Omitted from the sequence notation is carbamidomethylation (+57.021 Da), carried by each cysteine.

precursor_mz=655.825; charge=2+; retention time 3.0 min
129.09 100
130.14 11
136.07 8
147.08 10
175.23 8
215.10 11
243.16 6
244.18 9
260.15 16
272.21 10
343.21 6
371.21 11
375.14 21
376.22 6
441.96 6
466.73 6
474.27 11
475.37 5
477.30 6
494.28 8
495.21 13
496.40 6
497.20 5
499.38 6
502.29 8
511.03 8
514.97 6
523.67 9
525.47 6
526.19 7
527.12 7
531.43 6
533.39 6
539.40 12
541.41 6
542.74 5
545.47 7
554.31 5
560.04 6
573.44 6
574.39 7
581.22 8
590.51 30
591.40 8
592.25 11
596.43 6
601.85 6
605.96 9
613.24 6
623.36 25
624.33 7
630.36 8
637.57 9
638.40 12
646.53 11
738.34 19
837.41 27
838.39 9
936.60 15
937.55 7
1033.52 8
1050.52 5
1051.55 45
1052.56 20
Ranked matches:
1) MKDVVDKCSTK 0.99
Formula: C53H95N15O19S2 | Calculated monoisotopic mass: 1309.6370 Da | Matched intensity: 56% | Bonds covered: 8 of 10 | Protein match: UPF0381 protein YiiS (yiiS, P32162) | Stretches of unproven order: C8-T10
Assignments: 129.09: y1-H2O+, 1051.55: y9+, 590.51: y10++, 837.41: y7+, 623.36: y5+, 375.14: b3+, 1052.56: y9+ isotope, 738.34: y6+, 260.15: b2+, 936.60: y8+, 495.21: y4+, 474.27: b4+, 147.08: y1+, 838.39: y7+ isotope, 1033.52: y9-H2O+, 624.33: y5+ isotope, 937.55: y8+ isotope, 243.16: b2-NH3+, 477.30: y4-H2O+, 573.44: b5+, 496.40: y4+ isotope, 376.22: b3+ isotope

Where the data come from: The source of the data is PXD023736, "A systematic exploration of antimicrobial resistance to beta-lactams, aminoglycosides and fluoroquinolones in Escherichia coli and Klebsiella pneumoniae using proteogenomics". Organism(s): Escherichia coli. Sample conditions: material: cell pellet; medium: Mueller-Hinton II broth; time: overnight culture. The digest was prepared with trypsin. Instrument: Orbitrap Fusion Lumos; fragmentation: HCD. Fragment tolerance: 0.5 m/z.